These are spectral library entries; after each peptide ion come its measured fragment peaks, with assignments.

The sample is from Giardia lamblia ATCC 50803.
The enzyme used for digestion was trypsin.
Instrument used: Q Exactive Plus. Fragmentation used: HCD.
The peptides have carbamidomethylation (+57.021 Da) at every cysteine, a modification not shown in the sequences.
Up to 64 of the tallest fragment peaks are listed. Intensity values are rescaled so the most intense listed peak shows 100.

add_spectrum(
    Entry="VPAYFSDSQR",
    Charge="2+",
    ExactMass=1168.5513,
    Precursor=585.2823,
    peakList=[
    (84.045,11,"imm Q-NH3"),
    (84.081,25),
    (86.097,100),
    (87.056,12),
    (101.072,8,"imm Q"),
    (102.055,10),
    (104.053,5),
    (105.066,19),
    (110.072,15),
    (120.081,26,"imm F"),
    (129.103,37),
    (130.086,8),
    (131.082,5),
    (133.043,5),
    (136.076,29,"imm Y"),
    (141.102,24),
    (143.118,5),
    (147.113,16),
    (157.133,6),
    (159.077,5),
    (169.097,48),
    (169.134,19,"a2"),
    (171.076,5),
    (171.113,5),
    (173.129,7),
    (175.119,20,"y1"),
    (183.113,6),
    (183.149,7),
    (185.164,7),
    (187.144,8),
    (191.118,5),
    (197.129,23,"b2"),
    (199.181,7),
    (201.123,11),
    (207.113,6),
    (211.144,14),
    (213.033,6),
    (215.139,7),
    (216.123,6),
    (228.134,5),
    (229.118,10),
    (248.070,15),
    (268.165,13,"b3"),
    (276.101,17),
    (303.178,14,"y2"),
    (332.160,16,"internal PAY"),
    (390.210,13,"y3"),
    (403.235,7),
    (472.243,7),
    (506.274,11),
    (535.749,45,"y9 2+"),
    (546.288,9),
    (592.269,24,"y5"),
    (645.359,13),
    (739.337,35,"y6"),
    (808.422,8),
    (865.406,6),
    (902.401,44,"y7"),
    (922.463,17),
    (930.491,5),
    (939.423,4),
    (973.437,38,"y8"),
    (1054.451,5),
    (1070.495,8,"y9")
]
)
Confidence: 0.99